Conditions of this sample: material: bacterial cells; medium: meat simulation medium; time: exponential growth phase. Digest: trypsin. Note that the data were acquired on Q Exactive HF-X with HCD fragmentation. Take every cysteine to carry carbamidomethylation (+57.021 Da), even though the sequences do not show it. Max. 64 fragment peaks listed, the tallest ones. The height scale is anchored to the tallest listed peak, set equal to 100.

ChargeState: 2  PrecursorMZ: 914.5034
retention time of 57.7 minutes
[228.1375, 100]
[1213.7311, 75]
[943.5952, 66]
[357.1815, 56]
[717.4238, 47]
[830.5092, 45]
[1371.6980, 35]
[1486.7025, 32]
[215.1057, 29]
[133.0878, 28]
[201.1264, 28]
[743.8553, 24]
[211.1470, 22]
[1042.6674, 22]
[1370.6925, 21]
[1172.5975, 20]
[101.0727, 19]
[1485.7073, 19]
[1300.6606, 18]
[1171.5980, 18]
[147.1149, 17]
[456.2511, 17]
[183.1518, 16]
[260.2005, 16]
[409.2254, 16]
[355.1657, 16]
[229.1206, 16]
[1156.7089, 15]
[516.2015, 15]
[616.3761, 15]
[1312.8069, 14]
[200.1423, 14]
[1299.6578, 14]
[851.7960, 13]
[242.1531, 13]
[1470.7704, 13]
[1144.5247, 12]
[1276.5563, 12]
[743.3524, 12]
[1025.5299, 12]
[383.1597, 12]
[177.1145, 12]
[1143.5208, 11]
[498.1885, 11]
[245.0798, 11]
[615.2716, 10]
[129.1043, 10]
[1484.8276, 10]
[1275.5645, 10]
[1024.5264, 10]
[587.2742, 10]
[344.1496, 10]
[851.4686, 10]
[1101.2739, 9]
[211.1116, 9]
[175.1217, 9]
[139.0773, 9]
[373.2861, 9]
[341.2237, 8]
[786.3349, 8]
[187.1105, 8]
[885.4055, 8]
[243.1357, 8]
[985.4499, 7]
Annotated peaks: y1 +K 147.1149, y2 +L 260.2005, y3 +I 373.2861, y5 +NE 616.3761, y6 +T 717.4238, y7 +L 830.5092, y8 +L 943.5952, y9 +V 1042.6674, y10 +N 1156.7089, y11 +G 1213.7311, y12 +V 1312.8069, b2 +VD 215.1057, b3 +E 344.1496, b5 +N[Deamidated]G 516.2015, b6 +V 615.2716, b8 +GN 786.3349, b9 +V 885.4055, y1-H2O 129.1043, b5-H2O 498.1885, a2 187.1105, a6 587.2742, int NEI 357.1815
Best match: VDEN[Deamidated]GVGNVLLTNEILK (very strong, 98%)
Monoisotopic mass: 1826.9626 Da; Precursor mass error: +16.2 ppm; Bonds covered: 13 of 16; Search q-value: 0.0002; Precursor neutral mass: 1826.992 Da; Residues whose order the peaks leave open: V1-D2, N4-G5, N13-E14